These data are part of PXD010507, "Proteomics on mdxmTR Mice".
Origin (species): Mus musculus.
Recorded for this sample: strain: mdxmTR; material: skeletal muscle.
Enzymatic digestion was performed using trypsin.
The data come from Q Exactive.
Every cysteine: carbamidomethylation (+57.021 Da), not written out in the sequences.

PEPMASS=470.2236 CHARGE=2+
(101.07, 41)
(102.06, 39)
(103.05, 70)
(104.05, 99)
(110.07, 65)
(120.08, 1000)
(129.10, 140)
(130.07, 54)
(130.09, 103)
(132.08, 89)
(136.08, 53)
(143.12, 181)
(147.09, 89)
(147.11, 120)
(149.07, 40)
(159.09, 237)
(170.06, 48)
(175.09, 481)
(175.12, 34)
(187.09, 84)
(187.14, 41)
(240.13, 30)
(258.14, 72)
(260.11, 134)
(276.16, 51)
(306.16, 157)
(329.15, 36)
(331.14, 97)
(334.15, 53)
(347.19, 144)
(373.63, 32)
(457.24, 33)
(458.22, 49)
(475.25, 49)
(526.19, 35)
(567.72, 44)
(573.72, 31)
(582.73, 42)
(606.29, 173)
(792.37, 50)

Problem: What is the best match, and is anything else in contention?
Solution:
#1 FWMQAEK [almost certain, 99%]

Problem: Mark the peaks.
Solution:
mz,ion
101.07,imm. Q
102.06,imm. E
104.05,imm. M
120.08,imm. F
129.10,y_1-H2O
130.09,y_1-NH3
147.11,y_1
159.09,imm. W
258.14,y_2-H2O
260.11,internal-MQ
276.16,y_2
306.16,a_2
329.15,internal-QAE
331.14,internal-MQA
334.15,b_2
347.19,y_3
457.24,y_4-H2O
458.22,y_4-NH3
475.25,y_4
606.29,y_5
792.37,y_6